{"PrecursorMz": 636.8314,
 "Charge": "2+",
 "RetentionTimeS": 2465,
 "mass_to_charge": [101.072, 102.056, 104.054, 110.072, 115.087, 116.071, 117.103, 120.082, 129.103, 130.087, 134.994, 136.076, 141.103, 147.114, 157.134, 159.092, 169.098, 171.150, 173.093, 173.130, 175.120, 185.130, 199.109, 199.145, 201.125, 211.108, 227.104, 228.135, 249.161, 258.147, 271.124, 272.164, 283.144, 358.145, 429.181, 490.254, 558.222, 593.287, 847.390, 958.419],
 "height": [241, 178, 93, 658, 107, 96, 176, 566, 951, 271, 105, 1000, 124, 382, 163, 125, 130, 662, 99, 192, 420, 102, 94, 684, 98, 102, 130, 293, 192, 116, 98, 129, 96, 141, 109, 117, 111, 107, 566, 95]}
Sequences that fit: {"VVVQPMEAE(+14.02)EK": "outside chance", "VVVQPMEAEE(+14.02)K": "outside chance"}
The site of the modification is ambiguous.
Fragment matches, assuming the first: [(147.114, "y1"), (490.254, "y4"), (847.390, "y7"), (199.145, "b2"), (129.103, "y1-H2O"), (130.087, "y1-NH3"), (258.147, "y2-H2O"), (958.419, "y8-NH3"), (171.150, "a2"), (358.145, "internal-PME"), (429.181, "internal-PMEA"), (101.072, "imm(Q)"), (102.056, "imm(E)"), (104.054, "imm(M)")]

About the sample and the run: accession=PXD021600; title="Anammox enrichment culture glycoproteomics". Species listed for the study: Candidatus Kuenenia stuttgartensis and Candidatus Brocadia sapporoensis. Conditions of this sample: material: enrichment culture biomass. Protease: trypsin. Instrument used: Q Exactive. Fragmentation used: HCD.